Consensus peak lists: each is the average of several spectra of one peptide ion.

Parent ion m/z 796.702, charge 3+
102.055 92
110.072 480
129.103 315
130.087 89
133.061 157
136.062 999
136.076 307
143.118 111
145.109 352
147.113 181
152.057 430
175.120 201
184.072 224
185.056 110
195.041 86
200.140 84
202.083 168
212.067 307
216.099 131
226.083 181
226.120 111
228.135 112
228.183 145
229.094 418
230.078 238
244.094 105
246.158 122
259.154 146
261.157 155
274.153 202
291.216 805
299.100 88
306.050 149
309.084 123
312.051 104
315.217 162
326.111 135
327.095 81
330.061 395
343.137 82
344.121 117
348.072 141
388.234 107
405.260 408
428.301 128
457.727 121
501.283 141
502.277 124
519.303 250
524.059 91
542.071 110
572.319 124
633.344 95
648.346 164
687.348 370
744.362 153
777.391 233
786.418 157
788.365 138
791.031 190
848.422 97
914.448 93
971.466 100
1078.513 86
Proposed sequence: (+144.10)-ELNADVSNNDNSGHEENNK(+144.10), confident
Mods: an iTRAQ 4-plex tag on the N-terminus and an iTRAQ 4-plex tag on K19 | Molecular formula: C89[13C]6H150N30[15N]2O40 | Monoisotopic mass: 2387.0829 Da | Cleavages seen: 12 of 18 | Species: Plasmodium falciparum
Ion assignments:
102.055,imm. E
110.072,imm. H
145.109,cleaved tag
246.158,a1
274.153,b1
291.216,y1
344.121,int. NND
388.234,y2-NH3
405.260,y2
457.727,y6 2+
501.283,b3
502.277,y3-NH3
519.303,y3
572.319,b4
648.346,y4
687.348,b5
777.391,y5
786.418,b6
791.031,precursor-NH3 3+
914.448,y6
971.466,y7

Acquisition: The sample originates from Plasmodium falciparum. Precursors were fragmented using HCD.